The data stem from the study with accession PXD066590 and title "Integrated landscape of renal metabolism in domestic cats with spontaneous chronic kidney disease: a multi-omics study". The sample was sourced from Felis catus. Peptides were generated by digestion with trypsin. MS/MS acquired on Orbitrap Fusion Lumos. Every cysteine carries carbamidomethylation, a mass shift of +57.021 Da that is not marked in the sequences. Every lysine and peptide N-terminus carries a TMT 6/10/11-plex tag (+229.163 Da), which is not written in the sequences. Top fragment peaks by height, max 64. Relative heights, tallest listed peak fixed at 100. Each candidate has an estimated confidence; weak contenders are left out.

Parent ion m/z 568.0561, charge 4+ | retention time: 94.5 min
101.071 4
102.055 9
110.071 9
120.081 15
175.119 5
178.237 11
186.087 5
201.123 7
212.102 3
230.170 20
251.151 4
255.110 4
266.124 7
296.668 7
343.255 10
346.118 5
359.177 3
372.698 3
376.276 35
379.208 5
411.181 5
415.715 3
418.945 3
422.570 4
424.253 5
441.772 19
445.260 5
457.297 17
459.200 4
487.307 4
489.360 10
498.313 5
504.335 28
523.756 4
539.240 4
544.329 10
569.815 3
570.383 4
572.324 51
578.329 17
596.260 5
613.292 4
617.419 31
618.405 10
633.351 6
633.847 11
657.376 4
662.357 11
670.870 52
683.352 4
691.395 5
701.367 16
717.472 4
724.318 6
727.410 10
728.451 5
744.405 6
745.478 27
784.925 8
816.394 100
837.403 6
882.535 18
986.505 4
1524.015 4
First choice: LNDEDLGQCLHQIQK
Confidence: firm
PTMs: only the fixed ones
Calculated mass: 2268.1938 Da
Mass error: +0.7 ppm
Bond coverage: 14 of 14
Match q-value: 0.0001
Ion assignments: 376.276 y1, 504.335 y2, 617.419 y3, 745.478 y4, 882.535 y5, 441.772 y5²⁺, 498.313 y6²⁺, 578.329 y7²⁺, 670.870 y9²⁺, 727.410 y10²⁺, 784.925 y11²⁺, 343.255 b1, 457.297 b2, 572.324 b3, 701.367 b4, 816.394 b5, 986.505 b7, 487.307 y2-NH3, 728.451 y4-NH3, 569.815 y7-NH3²⁺, 633.847 y8-NH3²⁺, 662.357 y9-NH3²⁺, 683.352 b4-H2O, 544.329 a3, 186.087 int GQ, 251.151 int LH, 266.124 int HQ, 346.118 int GQC, 379.208 int LHQ, 411.181 int CLH, 459.200 int LGQC, 539.240 int QCLH, 101.071 imm Q, 102.055 imm E, 110.071 imm H, 230.170 whole tag